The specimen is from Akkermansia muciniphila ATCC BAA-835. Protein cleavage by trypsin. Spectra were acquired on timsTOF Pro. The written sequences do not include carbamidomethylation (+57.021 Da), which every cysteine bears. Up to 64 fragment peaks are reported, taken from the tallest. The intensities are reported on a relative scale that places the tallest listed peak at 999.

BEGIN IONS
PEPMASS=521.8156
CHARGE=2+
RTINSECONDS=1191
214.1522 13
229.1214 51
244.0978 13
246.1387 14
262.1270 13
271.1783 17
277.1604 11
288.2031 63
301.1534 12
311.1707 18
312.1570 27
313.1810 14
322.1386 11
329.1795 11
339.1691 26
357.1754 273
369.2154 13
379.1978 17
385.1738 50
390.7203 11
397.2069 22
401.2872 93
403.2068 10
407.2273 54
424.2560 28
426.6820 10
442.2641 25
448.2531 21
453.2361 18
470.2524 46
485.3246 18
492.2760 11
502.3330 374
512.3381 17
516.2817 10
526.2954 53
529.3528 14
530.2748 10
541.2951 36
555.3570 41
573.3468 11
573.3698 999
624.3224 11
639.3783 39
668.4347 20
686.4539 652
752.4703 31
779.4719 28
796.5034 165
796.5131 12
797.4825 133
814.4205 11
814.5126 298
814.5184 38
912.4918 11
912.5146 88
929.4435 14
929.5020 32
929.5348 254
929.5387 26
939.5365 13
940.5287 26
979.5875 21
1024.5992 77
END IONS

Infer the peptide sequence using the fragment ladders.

A neutral mass of 1041.617 Da follows from the precursor at m/z 521.8156 with charge 2+.

y-ion ladder, read starting at the C-terminus, from H2O plus a proton (19.018):
y2 288.2031: +269.1853 = a gap (could be L/I + R, in either order)
y3 401.2872: +113.0841 = L/I
y4 502.3330: +101.0458 = T
y5 573.3698: +71.0368 = A
y6 686.4539: +113.0841 = L/I
y7 814.5126: +128.0587 = Q
y8 929.5387: +115.0261 = D
Step from the last y ion to MH+: 113.09 = L/I

Start at 1.007 (a proton) and follow the b series from the N-terminus:
b(n) 357.1754: +356.1681 = an open gap
b(n) 541.2951: +184.1197 = a gap (could be A + L/I, in either order)

The steps fix LDQLATL{269.1853}, where a mass stands for residues that they leave open. L = Leu or Ile.

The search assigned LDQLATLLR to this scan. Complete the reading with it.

269.1853: LR, 269.185 by calculation
Total: 1041.618 Da calculated, 1041.617 Da from the precursor.

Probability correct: 0.99
Labelled peaks: y_2 +LR at 288.2031 | y_3 +L at 401.2872 | y_4 +T at 502.3330 | y_5 +A at 573.3698 | y_6 +L at 686.4539 | y_7 +Q at 814.5126 | y_8 +D at 929.5387 | b_3 +LDQ at 357.1754 | b_5 +LA at 541.2951 | y_2-NH3 at 271.1783 | y_5-H2O at 555.3570 | y_7-H2O at 796.5034 | y_7-NH3 at 797.4825 | y_8-NH3 at 912.5146 | b_3-H2O at 339.1691 | b_4-NH3 at 453.2361 | a_3 at 329.1795